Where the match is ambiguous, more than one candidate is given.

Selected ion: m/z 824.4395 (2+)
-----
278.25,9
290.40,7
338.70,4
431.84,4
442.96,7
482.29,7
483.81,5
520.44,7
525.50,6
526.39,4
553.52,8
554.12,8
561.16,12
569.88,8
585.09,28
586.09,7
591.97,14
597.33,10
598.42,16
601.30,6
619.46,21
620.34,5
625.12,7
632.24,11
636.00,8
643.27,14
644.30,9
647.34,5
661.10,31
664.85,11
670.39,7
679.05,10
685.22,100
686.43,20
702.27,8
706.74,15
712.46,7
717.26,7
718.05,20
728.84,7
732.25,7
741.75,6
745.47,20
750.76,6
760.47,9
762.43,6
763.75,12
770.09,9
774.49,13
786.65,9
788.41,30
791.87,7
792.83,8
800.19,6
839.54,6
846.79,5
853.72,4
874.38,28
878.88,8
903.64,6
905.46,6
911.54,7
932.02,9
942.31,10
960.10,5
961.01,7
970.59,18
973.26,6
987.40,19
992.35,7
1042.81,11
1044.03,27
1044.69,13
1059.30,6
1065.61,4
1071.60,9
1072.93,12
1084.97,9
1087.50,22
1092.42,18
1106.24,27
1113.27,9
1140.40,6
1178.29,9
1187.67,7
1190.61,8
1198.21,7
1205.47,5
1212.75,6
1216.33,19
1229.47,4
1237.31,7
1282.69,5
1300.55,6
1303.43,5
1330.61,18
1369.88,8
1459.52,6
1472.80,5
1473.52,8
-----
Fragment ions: y5 at 561.16, y6 at 632.24, b5-H2O at 643.27, b5 at 661.10, y7 at 745.47, b6 at 774.49, y8 at 874.38, y9 at 987.40, b9 at 1087.50, b10 at 1216.33, y11 at 1229.47, b11 at 1303.43, y12 at 1330.61, b13 at 1473.52
Match: [Carbamidomethyl]-LM[Oxidation]TEIIELAESGIR [0.85]
Elemental formula: C70H122N18O25S
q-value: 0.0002
Species: Mus musculus
Neutral mass: 1646.864 Da
Order not fixed by the main ion series: L1-M2, E4-I5, G12-I13

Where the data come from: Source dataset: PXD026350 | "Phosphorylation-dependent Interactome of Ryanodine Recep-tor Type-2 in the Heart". Source species: Mus musculus. Cleaved with trypsin. Spectra were acquired by CID fragmentation; the instrument was LTQ Orbitrap Discovery. Fragment tolerance: 0.5 m/z.